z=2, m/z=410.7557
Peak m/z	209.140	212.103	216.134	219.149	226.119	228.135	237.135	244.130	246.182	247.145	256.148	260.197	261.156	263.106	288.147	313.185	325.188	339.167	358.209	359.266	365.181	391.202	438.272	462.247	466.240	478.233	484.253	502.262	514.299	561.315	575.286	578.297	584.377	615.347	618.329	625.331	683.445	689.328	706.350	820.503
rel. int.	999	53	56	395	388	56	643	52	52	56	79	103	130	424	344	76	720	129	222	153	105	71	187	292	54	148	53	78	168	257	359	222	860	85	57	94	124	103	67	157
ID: HVPQVIK (0.98)
Chemical formula: C38H65N11O9 | Theoretical neutral mass: 819.4967 Da | Precursor mass error: +0.2 ppm | Explained intensity: 52% | Bond coverage: 4 of 6 | Measured neutral mass: 819.497 Da
Peak identities:
- 209.140: a(2)
- 584.377: y(5)
- 325.188: int VPQ
- 237.135: b(2)
- 462.247: b(4)
- 561.315: b(5)
- 438.272: int PQVI
- 820.503: precursor
- 359.266: y(3)
- 683.445: y(6)
- 260.197: y(2)

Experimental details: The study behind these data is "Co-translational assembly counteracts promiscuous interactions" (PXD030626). Species of origin: Saccharomyces cerevisiae. Sample details: material: affinity pull-down eluate. Cleavage enzyme: trypsin. Data acquired on Orbitrap Fusion Lumos. Multiply charged fragments may be listed at their singly charged m/z, since the data were charge-deconvoluted.